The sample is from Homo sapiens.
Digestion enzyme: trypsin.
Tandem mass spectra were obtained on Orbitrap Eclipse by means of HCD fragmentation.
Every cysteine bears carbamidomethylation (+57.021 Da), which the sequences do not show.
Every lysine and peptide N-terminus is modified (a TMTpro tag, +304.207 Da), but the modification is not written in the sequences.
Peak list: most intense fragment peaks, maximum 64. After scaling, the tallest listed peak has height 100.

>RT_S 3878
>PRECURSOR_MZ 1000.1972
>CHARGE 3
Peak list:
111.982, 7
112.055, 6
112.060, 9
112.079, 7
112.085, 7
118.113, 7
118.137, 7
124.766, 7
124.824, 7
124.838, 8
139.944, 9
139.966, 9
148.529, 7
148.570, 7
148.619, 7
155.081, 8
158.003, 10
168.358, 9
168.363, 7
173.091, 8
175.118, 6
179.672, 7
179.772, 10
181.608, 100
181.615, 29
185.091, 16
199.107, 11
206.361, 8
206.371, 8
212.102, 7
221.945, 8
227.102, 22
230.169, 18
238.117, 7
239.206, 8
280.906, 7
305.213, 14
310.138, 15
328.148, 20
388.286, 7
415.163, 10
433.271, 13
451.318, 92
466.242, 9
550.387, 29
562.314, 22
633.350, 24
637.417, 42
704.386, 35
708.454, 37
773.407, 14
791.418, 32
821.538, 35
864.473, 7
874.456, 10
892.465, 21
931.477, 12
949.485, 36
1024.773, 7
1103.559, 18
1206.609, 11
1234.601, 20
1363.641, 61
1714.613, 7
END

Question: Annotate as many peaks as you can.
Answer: 155.081 internal GP; 173.091 internal TA; 199.107 internal EP-CO; 212.102 internal GPG; 227.102 internal EP; 305.213 cleaved tag; 310.138 internal PET-H2O; 328.148 internal PET; 415.163 internal PGME; 433.271 b1; 451.318 y1; 550.387 y2; 562.314 b2; 633.350 b3; 637.417 y3; 704.386 b4; 708.454 y4; 773.407 b5-H2O; 791.418 b5; 821.538 y5; 864.473 a6; 874.456 b6-H2O; 892.465 b6; 931.477 b7-H2O; 949.485 b7; 1103.559 b9; 1206.609 a10; 1234.601 b10; 1363.641 b11

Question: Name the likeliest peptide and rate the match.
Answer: QEAASTGPGMEPETTATTILASVK, 99%

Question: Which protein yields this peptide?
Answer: Plakophilin-4 (PKP4, Q99569), residues 19 to 42.

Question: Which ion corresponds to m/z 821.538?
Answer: The signal at m/z 821.538 is annotated y5: the last 5 residues (LASVK), charge 1+.

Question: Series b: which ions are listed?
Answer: b1, b2, b3, b4, b5, b6, b7, b9, b10 and b11.